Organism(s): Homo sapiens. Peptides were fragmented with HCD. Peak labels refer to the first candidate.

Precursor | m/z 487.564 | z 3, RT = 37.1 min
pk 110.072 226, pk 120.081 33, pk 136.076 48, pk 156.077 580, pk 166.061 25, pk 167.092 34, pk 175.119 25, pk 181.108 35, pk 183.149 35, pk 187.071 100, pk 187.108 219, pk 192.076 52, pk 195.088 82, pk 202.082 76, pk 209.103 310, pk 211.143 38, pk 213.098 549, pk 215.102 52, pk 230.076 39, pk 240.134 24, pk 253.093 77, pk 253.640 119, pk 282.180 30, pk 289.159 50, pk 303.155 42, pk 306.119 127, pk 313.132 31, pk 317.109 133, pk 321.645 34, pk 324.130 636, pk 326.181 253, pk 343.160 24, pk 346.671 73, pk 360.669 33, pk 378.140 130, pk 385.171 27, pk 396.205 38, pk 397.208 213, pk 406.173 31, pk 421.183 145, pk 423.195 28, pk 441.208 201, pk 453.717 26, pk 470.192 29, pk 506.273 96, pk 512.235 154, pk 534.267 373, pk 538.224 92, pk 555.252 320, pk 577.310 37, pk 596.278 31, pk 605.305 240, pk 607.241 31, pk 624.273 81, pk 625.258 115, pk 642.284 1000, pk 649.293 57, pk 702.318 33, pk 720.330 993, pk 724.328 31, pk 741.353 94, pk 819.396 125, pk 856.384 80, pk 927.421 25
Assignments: 156.077 -> y1 | 213.098 -> y2 | 326.181 -> y3 | 441.208 -> y4 | 555.252 -> y5 | 642.284 -> y6 | 321.645 -> y6²⁺ | 741.353 -> y7 | 856.384 -> y8 | 927.421 -> y9 | 209.103 -> b2 | 324.130 -> b3 | 421.183 -> b4 | 534.267 -> b5 | 605.305 -> b6 | 303.155 -> b6²⁺ | 720.330 -> b7 | 360.669 -> b7²⁺ | 819.396 -> b8 | 453.717 -> b9²⁺ | 195.088 -> y2-H2O | 423.195 -> y4-H2O | 538.224 -> y5-NH3 | 624.273 -> y6-H2O | 625.258 -> y6-NH3 | 313.132 -> y6-NH3²⁺ | 724.328 -> y7-NH3 | 512.235 -> y10-NH3²⁺ | 306.119 -> b3-H2O | 702.318 -> b7-H2O | 181.108 -> a2 | 506.273 -> a5 | 577.310 -> a6 | 183.149 -> int. PL-CO | 187.071 -> int. AD | 187.108 -> int. VS | 202.082 -> int. SN | 211.143 -> int. PL | 215.102 -> int. DV | 230.076 -> int. ND | 253.093 -> int. HD | 282.180 -> int. PLA | 317.109 -> int. SND | 343.160 -> int. NDL | 397.208 -> int. DPLA | 110.072 -> Imm-H
Peptide call: AHDPLADVSNDLGH, probability 99%
Mods: none; Molecular formula: C61H93N19O23; Monoisotopic mass: 1459.6692 Da; Backbone bonds with an ion: 12 of 13; Neutral mass: 1459.670 Da